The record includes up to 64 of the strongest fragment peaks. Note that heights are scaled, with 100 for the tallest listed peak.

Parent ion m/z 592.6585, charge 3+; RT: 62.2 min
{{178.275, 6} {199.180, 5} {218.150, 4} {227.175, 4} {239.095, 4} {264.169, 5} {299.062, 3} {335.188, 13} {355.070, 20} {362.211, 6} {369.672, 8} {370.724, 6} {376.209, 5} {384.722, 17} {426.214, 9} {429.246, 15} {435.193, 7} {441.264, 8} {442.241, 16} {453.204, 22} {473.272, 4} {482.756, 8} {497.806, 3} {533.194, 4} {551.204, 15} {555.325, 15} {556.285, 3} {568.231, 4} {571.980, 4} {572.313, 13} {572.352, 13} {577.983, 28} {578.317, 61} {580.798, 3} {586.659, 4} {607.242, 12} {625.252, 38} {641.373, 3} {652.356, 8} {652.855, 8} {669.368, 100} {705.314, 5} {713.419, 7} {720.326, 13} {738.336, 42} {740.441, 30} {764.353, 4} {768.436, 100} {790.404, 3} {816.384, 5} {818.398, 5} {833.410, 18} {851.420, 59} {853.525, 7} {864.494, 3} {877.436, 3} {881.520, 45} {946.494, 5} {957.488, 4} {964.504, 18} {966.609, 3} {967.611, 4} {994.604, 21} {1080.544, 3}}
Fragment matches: y2 at 218.150, b6^2+ at 335.188, b7-17^2+ at 376.209, b7^2+ at 384.722, b8^2+ at 441.264, b4 at 442.241, y5 at 473.272, b9^2+ at 497.806, b5 at 555.325, p-18^3+ at 586.659, a6 at 641.373, b12^2+ at 652.356, b12^2+ 13C at 652.855, b6 at 669.368, a7 at 740.441, y8-18 at 764.353, b7 at 768.436, a8 at 853.525, b8-17 at 864.494, y9-18 at 877.436, b8 at 881.520, a9 at 966.609, b9 at 994.604
Possible identities:
1. LRGDINVLLLGDPGTAK with an aluminium ion in place of three protons (+23.958 Da); the site is not settled (0.45)
2. IRGDINVLLLGDPGTAK plus an aluminium ion in place of three protons (+23.958 Da), site not determined (0.45)
Mass alone cannot separate the I and L versions.

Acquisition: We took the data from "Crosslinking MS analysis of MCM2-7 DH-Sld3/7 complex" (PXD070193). Sample species: Saccharomyces cerevisiae. Crosslinking mass spectrometry was used to check the 3D organisation of the phosphorylated MCM2-7 double hexamer bound to Sld3-Sld7, especially the flexible Sld3/7 regions, in support of cryo-EM models. A single BS3-crosslinked preparation was digested and fractionated by size exclusion chromatography, and each fraction was analysed by LC-MS/MS, with some fractions injected twice. Recorded for this sample: run type: fraction series; material: purified MCM2-7 double hexamer-Sld3/Sld7 protein complex; treatment: BS3 crosslinking; dose: 5 mM BS3; extract: tryptic peptides, size exclusion enriched crosslinked peptides; fraction: SEC fraction 9. The proteins had been digested by trypsin. The instrument in this experiment was Orbitrap Fusion Lumos.